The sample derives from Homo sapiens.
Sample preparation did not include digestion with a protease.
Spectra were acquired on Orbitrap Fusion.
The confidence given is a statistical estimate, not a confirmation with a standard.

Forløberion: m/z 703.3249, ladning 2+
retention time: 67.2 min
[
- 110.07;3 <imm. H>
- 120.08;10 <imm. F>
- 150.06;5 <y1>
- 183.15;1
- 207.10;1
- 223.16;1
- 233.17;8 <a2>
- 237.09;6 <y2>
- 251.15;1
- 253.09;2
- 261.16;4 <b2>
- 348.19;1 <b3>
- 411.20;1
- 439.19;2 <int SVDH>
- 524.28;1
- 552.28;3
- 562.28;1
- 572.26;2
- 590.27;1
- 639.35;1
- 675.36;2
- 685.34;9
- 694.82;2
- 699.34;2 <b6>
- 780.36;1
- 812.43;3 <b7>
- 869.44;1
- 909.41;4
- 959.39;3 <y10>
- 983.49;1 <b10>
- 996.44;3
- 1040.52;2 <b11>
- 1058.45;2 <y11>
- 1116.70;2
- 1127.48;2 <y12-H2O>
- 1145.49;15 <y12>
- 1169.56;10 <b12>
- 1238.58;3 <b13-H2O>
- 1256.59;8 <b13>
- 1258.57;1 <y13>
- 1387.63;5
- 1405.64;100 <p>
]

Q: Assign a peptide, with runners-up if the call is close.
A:
* FLSVDHLGGGGESM	99%